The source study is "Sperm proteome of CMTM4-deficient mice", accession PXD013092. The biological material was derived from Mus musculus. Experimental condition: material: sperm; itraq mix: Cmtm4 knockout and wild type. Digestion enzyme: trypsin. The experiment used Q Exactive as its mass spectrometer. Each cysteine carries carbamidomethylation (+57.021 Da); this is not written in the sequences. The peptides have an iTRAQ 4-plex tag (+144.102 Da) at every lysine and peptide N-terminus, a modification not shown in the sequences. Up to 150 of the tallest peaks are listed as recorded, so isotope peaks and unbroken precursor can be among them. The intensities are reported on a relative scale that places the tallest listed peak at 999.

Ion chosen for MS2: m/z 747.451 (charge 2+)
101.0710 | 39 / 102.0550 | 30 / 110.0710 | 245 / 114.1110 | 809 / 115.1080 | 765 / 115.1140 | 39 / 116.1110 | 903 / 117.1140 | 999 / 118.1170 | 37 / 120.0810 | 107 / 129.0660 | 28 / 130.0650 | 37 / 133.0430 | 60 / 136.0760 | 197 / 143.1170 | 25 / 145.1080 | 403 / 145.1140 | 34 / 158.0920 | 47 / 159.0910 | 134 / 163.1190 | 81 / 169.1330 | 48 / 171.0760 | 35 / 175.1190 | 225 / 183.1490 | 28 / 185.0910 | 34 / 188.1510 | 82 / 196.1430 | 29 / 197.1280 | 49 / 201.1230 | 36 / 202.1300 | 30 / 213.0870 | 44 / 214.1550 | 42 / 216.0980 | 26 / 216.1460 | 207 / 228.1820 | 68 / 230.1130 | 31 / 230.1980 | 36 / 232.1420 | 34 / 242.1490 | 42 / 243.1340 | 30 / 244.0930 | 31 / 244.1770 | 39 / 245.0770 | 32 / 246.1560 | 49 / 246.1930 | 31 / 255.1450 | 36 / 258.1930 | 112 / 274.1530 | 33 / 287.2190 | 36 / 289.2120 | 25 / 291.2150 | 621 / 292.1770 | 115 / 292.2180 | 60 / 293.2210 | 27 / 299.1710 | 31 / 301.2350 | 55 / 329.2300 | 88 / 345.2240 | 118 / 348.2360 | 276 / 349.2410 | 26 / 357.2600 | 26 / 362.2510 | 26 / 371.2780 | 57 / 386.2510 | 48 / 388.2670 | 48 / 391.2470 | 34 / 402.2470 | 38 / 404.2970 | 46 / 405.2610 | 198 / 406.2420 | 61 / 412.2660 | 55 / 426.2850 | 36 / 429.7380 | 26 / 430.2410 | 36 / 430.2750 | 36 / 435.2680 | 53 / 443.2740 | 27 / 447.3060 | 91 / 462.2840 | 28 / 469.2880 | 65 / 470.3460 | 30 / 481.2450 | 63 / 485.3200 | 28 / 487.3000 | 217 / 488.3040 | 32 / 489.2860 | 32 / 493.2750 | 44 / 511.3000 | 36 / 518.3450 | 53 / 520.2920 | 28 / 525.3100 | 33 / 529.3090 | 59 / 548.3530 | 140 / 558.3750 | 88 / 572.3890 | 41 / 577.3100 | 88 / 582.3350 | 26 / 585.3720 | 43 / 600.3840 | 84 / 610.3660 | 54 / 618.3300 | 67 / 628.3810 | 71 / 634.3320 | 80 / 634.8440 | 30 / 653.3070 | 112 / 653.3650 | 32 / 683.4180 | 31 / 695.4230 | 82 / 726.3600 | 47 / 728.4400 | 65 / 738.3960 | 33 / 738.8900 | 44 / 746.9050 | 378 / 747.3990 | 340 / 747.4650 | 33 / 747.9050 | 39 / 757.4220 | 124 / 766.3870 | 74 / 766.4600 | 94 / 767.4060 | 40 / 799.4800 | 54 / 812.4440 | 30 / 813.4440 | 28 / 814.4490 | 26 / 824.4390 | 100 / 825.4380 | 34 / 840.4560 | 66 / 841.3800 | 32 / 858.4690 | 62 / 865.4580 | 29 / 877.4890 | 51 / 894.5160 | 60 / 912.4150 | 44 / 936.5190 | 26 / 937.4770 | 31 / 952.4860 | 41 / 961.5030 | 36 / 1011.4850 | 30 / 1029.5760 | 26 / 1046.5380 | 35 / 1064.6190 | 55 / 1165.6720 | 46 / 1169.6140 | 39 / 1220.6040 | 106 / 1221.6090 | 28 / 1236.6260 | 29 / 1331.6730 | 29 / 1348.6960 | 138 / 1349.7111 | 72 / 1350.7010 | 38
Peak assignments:
* 291.22 = y1
* 348.24 = y2
* 447.31 = y3
* 548.35 = y4
* 695.42 = y5
* 766.46 = y6
* 894.52 = y7
* 1064.62 = y9
* 1165.67 = y10
* 216.15 = b1
* 329.23 = b2
* 430.28 = b3
* 487.30 = b4
* 600.38 = b5
* 728.44 = b6
* 799.48 = b7
* 877.49 = y7-NH3
* 412.27 = b3-H2O
* 469.29 = b4-H2O
* 1029.58 = b9-H2O
* 188.15 = a1
* 301.24 = a2
* 572.39 = a5
* 299.17 = GIQ internal
* 101.07 = Imm-Q
* 120.08 = Imm-F
* 145.11 = tag ion
* 114.11 = reporter
* 115.11 = reporter
* 115.11 = reporter
* 116.11 = reporter
* 117.11 = reporter
* 118.12 = reporter isotope
* 292.22 = y1 isotope
* 293.22 = y1 2nd isotope
* 349.24 = y2 isotope
* 488.30 = b4 isotope
Call: AITGIQAFTVGK
Conf.: 0.99
Formula: C63[13C]6H116N16[15N]2O18
Intensity explained: 51%
Taxon: Mus musculus